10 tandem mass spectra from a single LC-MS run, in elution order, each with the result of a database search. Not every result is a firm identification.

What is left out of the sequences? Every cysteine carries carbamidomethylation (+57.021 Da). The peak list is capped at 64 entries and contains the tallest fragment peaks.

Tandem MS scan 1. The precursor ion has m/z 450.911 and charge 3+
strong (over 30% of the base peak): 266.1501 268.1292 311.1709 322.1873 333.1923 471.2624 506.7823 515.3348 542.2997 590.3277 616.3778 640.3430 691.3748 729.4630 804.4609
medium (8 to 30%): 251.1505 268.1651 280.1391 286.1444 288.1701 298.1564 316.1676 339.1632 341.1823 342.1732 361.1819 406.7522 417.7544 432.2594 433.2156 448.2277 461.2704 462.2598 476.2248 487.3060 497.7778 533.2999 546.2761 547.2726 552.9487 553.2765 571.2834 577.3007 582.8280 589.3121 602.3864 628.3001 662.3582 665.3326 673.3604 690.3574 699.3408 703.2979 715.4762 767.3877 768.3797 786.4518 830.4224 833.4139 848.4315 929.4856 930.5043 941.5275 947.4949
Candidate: AD[Dehydrated]VAAHITGTVWK
Estimated probability: 70%
Lower-ranked matches: -
Interpreted peaks: internal-HI 251.1505, b3 268.1292, internal-AAH 280.1391, a4 311.1709, y2-NH3 316.1676, internal-AHI 322.1873, y2 333.1923, b4 339.1632, y3 432.2594, y8-H2O++ 462.2598, y8++ 471.2624, y9-H2O++ 497.7778, y9++ 506.7823, y10++ 542.2997, y11-H2O++ 582.8280, y5 590.3277, y12++ 640.3430, y6-H2O 673.3604, y6 691.3748, y7-H2O 786.4518, y7 804.4609, y8 941.5275

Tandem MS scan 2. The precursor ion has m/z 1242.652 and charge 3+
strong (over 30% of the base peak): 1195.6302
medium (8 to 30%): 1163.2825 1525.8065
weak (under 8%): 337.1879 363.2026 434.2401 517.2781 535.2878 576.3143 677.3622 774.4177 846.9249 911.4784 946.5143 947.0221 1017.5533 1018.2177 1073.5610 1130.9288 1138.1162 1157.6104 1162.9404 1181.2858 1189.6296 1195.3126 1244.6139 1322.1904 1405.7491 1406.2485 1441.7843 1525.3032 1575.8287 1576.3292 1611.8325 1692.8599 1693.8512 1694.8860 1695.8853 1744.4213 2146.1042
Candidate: AAPPPAATPAAPAPAAEKPVEKPGHQVTSPFVGTFYR
Estimated probability: 90%
Lower-ranked matches: -
Elemental formula: C172H261N45O48; Calculated monoisotopic mass: 3724.9366 Da; Protein match: Biotin carboxyl carrier protein of acetyl-CoA carboxylase (accB, Q1D0B8); Location: 98-134; Termini: one end was not made by the enzyme; Residues whose order the peaks leave open: A1-P3, P12-K18, P19-K22, P23-T28, S29-F35, Y36-R37
Interpreted peaks: b4 337.1879, b5 434.2401, b7 576.3143, b8 677.3622, b9 774.4177, y15++ 846.9249, b22++ 1017.5533, y9 1073.5610, y34+++ 1162.9404, y26++ 1405.7491, y29++ 1525.3032, y30++ 1575.8287, y15 1692.8599, y15 13C 1693.8512, b35++ 1694.8860, y19 2146.1042

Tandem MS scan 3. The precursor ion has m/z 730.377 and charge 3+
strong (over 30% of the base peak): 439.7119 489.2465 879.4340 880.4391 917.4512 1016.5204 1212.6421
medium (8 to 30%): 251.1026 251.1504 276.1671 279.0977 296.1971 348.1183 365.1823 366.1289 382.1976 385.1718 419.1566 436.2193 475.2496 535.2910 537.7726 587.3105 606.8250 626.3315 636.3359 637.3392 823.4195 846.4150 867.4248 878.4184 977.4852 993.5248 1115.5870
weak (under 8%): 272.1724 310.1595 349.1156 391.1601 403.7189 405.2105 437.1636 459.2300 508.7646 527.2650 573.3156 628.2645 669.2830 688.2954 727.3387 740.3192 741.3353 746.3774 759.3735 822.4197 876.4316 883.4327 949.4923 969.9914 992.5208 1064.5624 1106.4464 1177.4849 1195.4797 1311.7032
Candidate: HLFEVHDVPVVASK[Biotin]ETR
Estimated probability: 90%
Lower-ranked matches: -
Elemental formula: C98H153N27O28S; Calculated monoisotopic mass: 2188.1099 Da; Protein match: non-specific serine/threonine protein kinase (HNV28_36395, A0A7Y4MVI1); Location: 173-189; Residues whose order the peaks leave open: H1-L2, F3-E4, S13-K14, T16-R17
Interpreted peaks: b2 251.1504, y2 276.1671, internal-VPV 296.1971, b6++ 382.1976, y3 405.2105, b7++ 439.7119, y6++ 459.2300, b8++ 489.2465, y7++ 508.7646, b4 527.2650, b9++ 537.7726, b10++ 587.3105, y9++ 606.8250, b5 626.3315, y13-NH3++ 823.4195, y5 846.4150, b7 878.4184, y6 917.4512, a8 949.4923, y15++ 969.9914, b8 977.4852, y7 1016.5204, y8 1115.5870, y9 1212.6421, y10 1311.7032

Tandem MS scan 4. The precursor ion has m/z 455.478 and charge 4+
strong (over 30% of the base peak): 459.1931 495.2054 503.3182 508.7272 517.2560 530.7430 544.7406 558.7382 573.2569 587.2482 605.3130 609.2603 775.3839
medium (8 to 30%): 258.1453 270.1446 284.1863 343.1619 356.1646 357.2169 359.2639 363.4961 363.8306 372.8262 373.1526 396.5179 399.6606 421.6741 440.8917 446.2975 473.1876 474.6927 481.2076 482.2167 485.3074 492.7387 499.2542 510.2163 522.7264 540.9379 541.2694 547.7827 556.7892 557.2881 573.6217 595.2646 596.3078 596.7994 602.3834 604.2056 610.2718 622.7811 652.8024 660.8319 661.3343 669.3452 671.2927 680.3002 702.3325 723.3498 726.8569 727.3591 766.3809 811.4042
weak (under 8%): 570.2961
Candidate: TPAPDQPPFVEVGSIVK + a calcium ion in place of two protons (+37.947 Da) (site open)
Estimated probability: 90%
Lower-ranked matches: -
Protein match: Biotin carboxyl carrier protein of acetyl-CoA carboxylase (accB, Q1D0B8); Location: 135-151
Interpreted peaks: internal-GSI 258.1453, b3 270.1446, y3 359.2639, y4 446.2975, b5 482.2167, y5-H2O 485.3074, y9-H2O++ 499.2542, y5 503.3182, y10-H2O++ 547.7827, y10++ 556.7892, y10++ 13C 557.2881, y11-H2O++ 596.3078, y11-NH3++ 596.7994, y6 602.3834, y11++ 605.3130, b6 610.2718, y12-NH3++ 660.8319, y12-NH3++ 13C 661.3343, y12++ 669.3452, y13++ 726.8569, y13++ 13C 727.3591, y14-H2O++ 766.3809, y14++ 775.3839

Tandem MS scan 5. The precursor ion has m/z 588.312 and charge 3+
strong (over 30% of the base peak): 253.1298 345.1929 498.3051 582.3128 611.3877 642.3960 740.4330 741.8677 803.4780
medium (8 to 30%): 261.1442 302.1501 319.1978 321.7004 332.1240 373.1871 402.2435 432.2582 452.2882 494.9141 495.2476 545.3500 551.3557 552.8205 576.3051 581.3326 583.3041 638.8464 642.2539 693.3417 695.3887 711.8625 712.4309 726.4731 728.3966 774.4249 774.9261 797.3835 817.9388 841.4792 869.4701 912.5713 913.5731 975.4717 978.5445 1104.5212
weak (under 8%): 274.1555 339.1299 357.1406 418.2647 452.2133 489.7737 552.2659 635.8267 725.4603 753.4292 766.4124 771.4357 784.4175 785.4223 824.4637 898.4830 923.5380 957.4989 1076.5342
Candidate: QSGTLLALGEEPIGSLR with a sodium ion in place of a proton (+21.982 Da) (unlocalised)
Estimated probability: 90%
Lower-ranked matches: -
Interpreted peaks: y6++ 321.7004, b4-NH3 357.1406, y4 432.2582, y5 545.3500, y11++ 582.3128, b6-NH3 583.3041, y12++ 638.8464, y6 642.3960, y13++ 695.3887, y7-H2O 753.4292, y7 771.4357, y15++ 774.4249, y15++ 13C 774.9261, y16++ 817.9388, b9-NH3 824.4637, b9 841.4792, b10-NH3 975.4717, b11-NH3 1104.5212

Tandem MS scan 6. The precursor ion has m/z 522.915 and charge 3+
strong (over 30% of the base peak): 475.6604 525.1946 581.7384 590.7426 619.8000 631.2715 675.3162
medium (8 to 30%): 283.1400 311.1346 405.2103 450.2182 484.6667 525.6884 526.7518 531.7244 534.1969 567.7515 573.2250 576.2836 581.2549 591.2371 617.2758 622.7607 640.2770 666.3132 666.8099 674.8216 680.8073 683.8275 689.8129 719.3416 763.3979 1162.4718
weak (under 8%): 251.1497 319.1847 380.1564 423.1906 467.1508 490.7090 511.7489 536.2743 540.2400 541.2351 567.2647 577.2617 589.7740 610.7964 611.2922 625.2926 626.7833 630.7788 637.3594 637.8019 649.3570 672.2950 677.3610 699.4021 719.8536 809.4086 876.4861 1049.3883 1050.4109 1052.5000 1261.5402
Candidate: EAQSVNEGDVLVVLG with a calcium ion in place of two protons (+37.947 Da); the site is not settled
Estimated probability: 40%
Lower-ranked matches: -
Interpreted peaks: b3-H2O 311.1346, y8 809.4086, b10-H2O 1049.3883, y10 1052.5000, b11-H2O 1162.4718, b12-H2O 1261.5402

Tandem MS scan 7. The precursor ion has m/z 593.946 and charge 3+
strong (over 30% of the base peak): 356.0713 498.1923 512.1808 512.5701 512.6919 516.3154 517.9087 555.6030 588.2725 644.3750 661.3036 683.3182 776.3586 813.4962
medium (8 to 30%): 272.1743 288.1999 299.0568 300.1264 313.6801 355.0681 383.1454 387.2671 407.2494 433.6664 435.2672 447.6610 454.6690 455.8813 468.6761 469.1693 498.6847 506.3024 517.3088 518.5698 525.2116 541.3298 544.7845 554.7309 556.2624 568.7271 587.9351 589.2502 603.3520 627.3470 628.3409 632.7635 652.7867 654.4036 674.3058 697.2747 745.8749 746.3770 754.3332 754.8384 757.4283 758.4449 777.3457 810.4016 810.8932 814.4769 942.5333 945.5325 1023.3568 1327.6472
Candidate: DIWPTNEEIQEVIR plus a calcium ion in place of two protons (+37.947 Da), site not determined
Estimated probability: 90%
Lower-ranked matches: -
Interpreted peaks: y2 288.1999, y5-H2O++ 313.6801, y3 387.2671, y11+++ 455.8813, y4 516.3154, y12+++ 517.9087, y13+++ 555.6030, parent-H2O+++ 587.9351, parent-NH3+++ 588.2725, y5-NH3 627.3470, y5 644.3750, y11-H2O++ 674.3058, y11++ 683.3182, y12++ 776.3586, b8 1023.3568

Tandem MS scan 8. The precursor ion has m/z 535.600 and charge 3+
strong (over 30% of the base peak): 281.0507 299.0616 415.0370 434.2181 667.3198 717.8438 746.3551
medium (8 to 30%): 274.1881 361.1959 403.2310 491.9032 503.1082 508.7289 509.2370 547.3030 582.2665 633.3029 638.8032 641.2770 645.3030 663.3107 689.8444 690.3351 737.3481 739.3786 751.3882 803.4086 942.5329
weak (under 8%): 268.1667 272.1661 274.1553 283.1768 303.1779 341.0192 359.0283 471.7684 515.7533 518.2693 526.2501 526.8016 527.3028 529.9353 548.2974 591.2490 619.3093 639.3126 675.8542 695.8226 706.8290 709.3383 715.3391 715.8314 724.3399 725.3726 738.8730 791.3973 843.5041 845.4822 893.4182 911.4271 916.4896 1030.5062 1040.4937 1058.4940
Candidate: LGTGLFGGEGFIMQR plus a sodium ion in place of a proton (+21.982 Da), site not determined
Estimated probability: 90%
Lower-ranked matches: -
Interpreted peaks: y4++ 274.1553, y2 303.1779, y3 434.2181, y9++ 508.7289, y4 547.3030, y10++ 582.2665, y11++ 638.8032, y12++ 667.3198, y13-NH3++ 709.3383, y13++ 717.8438, y14-H2O++ 737.3481, y14++ 746.3551, y6 751.3882, b10-H2O 893.4182, b10 911.4271, b11-H2O 1040.4937, b11 1058.4940

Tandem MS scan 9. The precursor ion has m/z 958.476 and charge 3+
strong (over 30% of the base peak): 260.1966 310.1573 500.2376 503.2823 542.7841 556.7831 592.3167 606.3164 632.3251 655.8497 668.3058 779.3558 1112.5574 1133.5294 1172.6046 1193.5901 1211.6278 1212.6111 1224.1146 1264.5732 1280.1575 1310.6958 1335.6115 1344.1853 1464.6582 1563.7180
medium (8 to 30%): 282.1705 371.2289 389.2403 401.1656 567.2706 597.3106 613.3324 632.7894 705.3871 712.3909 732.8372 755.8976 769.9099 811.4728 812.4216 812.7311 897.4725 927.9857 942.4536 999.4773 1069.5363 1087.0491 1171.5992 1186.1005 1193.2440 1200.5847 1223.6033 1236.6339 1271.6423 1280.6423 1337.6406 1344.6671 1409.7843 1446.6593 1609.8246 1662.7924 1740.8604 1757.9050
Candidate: VGDEVKEGQGLVVVEAMK[Biotin]M[Oxidation]ENELK
Estimated probability: 90%
Lower-ranked matches: -
Elemental formula: C122H205N31O42S3; Calculated monoisotopic mass: 2872.4021 Da; Protein match: Acetyl-CoA carboxylase biotin carboxyl carrier protein subunit (BHS09_05700, A0AAE6FWP3); Location: 118-141; Residues whose order the peaks leave open: V1-E4, K6-Q9, L23-K24
Interpreted peaks: y2 260.1966, y3-H2O 371.2289, y3 389.2403, b4 401.1656, b5 500.2376, y4 503.2823, b11++ 556.7831, y7++ 567.2706, b12-H2O++ 597.3106, b12++ 606.3164, y5 632.3251, y8++ 632.7894, b13++ 655.8497, y9++ 668.3058, b14++ 705.3871, y10++ 732.8372, b15++ 769.9099, y6 779.3558, b9 942.4536, b10 999.4773, y7-CH4SO 1069.5363, b11 1112.5574, y7 1133.5294, b12 1211.6278, y8 1264.5732, b13 1310.6958, y9 1335.6115, y10-H2O 1446.6593, y10 1464.6582, y11 1563.7180, b16 1609.8246, y12 1662.7924

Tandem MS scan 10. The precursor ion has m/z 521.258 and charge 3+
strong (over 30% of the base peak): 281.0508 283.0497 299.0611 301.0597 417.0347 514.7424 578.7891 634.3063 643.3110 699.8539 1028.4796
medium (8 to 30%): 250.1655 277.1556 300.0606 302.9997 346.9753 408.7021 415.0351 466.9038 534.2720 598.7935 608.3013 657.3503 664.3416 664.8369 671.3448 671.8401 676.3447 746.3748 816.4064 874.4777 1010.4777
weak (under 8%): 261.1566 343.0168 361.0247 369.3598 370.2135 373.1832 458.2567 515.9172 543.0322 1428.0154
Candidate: no reliable match

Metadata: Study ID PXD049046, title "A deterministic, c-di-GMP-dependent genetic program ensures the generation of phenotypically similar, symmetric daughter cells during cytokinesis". Species of origin: Myxococcus xanthus. The study asks how the diguanylate cyclase DmxA is recruited to the cell division site in Myxococcus xanthus and how its cytokinesis-timed c-di-GMP burst yields phenotypically similar daughter cells. Proximity labelling with miniTurbo-tagged baits (DmxA, FtsK) versus an sfGFP-miniTurbo control was used in cephalexin-treated cells to find divisome partners. Sample conditions: material: cells; treatment: biotin 100 µM and cephalexin 35 µg/ml; time: 4 h; medium: 1% CTT liquid medium; extract: streptavidin enrichment of biotinylated proteins, on-bead tryptic digest. Digest: trypsin. Instrument: Orbitrap Exploris 480, HCD.